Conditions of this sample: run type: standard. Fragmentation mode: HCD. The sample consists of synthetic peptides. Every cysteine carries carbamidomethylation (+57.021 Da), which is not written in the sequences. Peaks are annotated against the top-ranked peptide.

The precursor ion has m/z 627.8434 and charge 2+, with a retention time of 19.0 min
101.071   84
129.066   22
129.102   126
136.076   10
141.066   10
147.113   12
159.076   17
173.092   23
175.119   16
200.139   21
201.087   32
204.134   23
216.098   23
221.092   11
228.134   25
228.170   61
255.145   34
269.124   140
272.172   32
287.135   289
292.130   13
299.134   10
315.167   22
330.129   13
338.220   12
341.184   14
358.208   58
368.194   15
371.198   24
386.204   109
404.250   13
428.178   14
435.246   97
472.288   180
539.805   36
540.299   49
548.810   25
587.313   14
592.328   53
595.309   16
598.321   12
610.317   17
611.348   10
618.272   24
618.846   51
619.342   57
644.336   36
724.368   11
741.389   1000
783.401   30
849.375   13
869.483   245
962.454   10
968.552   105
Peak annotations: y1 +R at 175.119, y2 +P at 272.172, y4 +SL at 472.288, y5 +D at 587.313, y6 +G at 644.336, y7 +P at 741.389, y7++ at 371.198, y8 +K at 869.483, y8++ at 435.246, y9 +V at 968.552, y10++ +Q at 548.810, y11++ +S at 592.328, b2 +AS at 159.076, b3 +Q at 287.135, b4 +V at 386.204, b6 +KP at 611.348, b8 +GD at 783.401, y2-NH3 at 255.145, y7-NH3 at 724.368, y10-H2O++ at 539.805, y10-NH3++ at 540.299, b2-H2O at 141.066, b3-H2O at 269.124, b4-H2O at 368.194, a4 at 358.208, int QV-CO at 200.139, int SQ at 216.098, int QV at 228.134, int VK at 228.170, int SQV at 315.167, imm(Q) at 101.071
Peptide candidates:
#1 ASQVKPGDSLPR (0.99)
Modifications: none | Elemental formula: C53H91N17O18 | Monoisotopic mass: 1253.6728 Da | Error: -0.4 ppm | Backbone bonds with an ion: 10 of 11 | Measured neutral mass: 1253.672 Da | Residues the ladder does not order: S9-L10